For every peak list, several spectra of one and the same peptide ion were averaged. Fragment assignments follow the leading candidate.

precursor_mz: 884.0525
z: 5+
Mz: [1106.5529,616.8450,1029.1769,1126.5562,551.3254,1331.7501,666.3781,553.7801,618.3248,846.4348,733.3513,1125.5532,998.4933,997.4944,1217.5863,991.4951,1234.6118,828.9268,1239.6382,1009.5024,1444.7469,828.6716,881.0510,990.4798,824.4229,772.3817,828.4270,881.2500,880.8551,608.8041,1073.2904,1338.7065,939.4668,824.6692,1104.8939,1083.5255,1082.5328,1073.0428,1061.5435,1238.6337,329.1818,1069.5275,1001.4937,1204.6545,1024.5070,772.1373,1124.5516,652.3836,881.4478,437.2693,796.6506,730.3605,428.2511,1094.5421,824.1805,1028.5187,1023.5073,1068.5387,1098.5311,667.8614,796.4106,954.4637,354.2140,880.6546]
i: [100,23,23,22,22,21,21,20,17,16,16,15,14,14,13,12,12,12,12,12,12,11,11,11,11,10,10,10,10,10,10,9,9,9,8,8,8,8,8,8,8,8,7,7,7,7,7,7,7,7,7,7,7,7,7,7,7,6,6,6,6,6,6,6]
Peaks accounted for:
354.2140 internal-PQK
437.2693 b8 2+
551.3254 b10 2+
553.7801 y9 2+
608.8041 y10-H2O 2+
616.8450 b11 2+
618.3248 y5
666.3781 b12 2+
733.3513 y6
828.4270 y7-H2O
846.4348 y7
880.6546 parent-NH3 5+
880.8551 parent-NH3 5+ isotope
881.0510 parent-NH3 5+ 2nd isotope
881.2500 parent-NH3 5+ 3rd isotope
991.4951 b26 3+
1009.5024 y8
1029.1769 y26 3+
1061.5435 b28 3+
1094.5421 y18 2+
1106.5529 y9
1217.5863 y10-NH3
1234.6118 y10
1331.7501 b12
1444.7469 y12
Possible peptides:
#1 KPVVLQAHLDMVPQKN(deam)NDTVHDFTKDPIQPYIDGEWVK [tentative]
#2 KPVVLQAHLDMVPQKNN(deam)DTVHDFTKDPIQPYIDGEWVK [tentative]
These differ only in where the modification sits.
Protein's organism: Escherichia coli

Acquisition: Sample origin: Escherichia coli. Dissociation method: HCD.